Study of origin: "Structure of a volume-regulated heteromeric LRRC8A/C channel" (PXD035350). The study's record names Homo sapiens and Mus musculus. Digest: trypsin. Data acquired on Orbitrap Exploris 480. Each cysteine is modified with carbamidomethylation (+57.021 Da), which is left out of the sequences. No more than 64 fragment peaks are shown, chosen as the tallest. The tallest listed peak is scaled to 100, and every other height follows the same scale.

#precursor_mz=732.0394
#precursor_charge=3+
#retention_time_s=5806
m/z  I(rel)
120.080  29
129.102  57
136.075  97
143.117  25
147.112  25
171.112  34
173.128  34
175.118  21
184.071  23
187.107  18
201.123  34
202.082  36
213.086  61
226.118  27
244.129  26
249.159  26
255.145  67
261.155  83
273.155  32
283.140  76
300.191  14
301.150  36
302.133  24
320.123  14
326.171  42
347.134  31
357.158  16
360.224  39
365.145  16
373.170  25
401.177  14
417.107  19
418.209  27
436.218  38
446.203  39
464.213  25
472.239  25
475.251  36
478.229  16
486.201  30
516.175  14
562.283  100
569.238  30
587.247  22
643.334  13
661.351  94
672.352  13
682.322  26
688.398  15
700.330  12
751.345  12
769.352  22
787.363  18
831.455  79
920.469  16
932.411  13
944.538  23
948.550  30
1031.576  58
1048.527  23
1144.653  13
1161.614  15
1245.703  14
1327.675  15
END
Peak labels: 147.112 (y1) | 261.155 (y2) | 360.224 (y3) | 475.251 (y4) | 562.283 (y5) | 661.351 (y6) | 831.455 (y8) | 944.538 (y9) | 1031.576 (y10) | 1144.653 (y11) | 1245.703 (y12) | 202.082 (b3) | 301.150 (b4) | 464.213 (b5) | 129.102 (y1-H2O) | 244.129 (y2-NH3) | 643.334 (y6-H2O) | 184.071 (b3-H2O) | 283.140 (b4-H2O) | 446.203 (b5-H2O) | 273.155 (a4) | 436.218 (a5) | 143.117 (int(VA-CO)) | 171.112 (int(VA)) | 173.128 (int(IS-CO)) | 187.107 (int(SV)) | 201.123 (int(IS)) | 213.086 (int(PD)) | 300.191 (int(SLV)) | 302.133 (int(VSD)) | 326.171 (int(PDI)) | 373.170 (int(AVSD)) | 486.201 (int(PDIC)) | 587.247 (int(PDICT)) | 700.330 (int(PDICTI)) | 136.075 (Y immonium)
ID: GGSVYPDICTISLVAVSDVNK - 0.99
PTMs: only the fixed ones
Elemental formula: C95H156N24O33S
Intensity explained: 70%
Bonds covered: 14 of 20
Protein match: Protein arginine N-methyltransferase 3 (PRMT3, O60678)
Protein's organism: Homo sapiens
Neutral mass: 2193.096 Da
Stretches of unproven order: G1-S3, P6-C9, V14-A15